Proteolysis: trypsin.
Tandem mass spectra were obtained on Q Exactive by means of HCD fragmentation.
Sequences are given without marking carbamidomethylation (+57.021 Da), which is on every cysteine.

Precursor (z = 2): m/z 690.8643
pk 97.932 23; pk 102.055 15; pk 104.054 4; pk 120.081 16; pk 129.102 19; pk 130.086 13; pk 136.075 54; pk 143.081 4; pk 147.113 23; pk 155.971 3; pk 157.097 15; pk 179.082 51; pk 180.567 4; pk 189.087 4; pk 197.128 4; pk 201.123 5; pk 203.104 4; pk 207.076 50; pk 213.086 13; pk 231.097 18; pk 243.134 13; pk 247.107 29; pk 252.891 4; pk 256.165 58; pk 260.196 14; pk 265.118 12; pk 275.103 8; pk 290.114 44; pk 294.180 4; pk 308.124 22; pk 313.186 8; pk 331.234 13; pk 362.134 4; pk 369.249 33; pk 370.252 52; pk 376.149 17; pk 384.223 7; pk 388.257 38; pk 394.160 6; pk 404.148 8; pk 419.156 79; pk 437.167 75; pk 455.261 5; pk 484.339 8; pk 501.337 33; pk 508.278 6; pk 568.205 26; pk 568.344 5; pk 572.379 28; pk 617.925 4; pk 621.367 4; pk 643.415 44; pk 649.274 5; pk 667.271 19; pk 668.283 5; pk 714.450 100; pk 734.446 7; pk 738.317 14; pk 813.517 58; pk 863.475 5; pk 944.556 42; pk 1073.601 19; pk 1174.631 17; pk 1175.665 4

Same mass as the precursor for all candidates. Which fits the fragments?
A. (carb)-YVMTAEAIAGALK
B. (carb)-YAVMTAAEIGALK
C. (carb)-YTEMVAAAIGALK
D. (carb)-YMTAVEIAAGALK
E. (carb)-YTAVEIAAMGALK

Option C: (carb)-YTEMVAAAIGALK. The b and y ions that match come to 10 for A, 7 for B, 18 for C, 8 for D and 8 for E.

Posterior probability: 0.90
Identified fragments:
ion	m/z
imm(E)	102.06
imm(M)	104.05
y1-H2O	129.10
y1-NH3	130.09
imm(Y)	136.08
internal AA	143.08
y1	147.11
a1	179.08
internal TE-CO	203.10
b1	207.08
internal TE-H2O	213.09
internal TE	231.10
internal AAI	256.17
y2	260.20
b2-H2O	290.11
b2	308.12
internal VAAA	313.19
y3	331.23
y4	388.26
b3-H2O	419.16
b3	437.17
y5	501.34
b4	568.21
y6	572.38
y7	643.42
b5-H2O	649.27
b5	667.27
y8	714.45
b6	738.32
y9	813.52
y10	944.56
y11	1073.60
y12	1174.63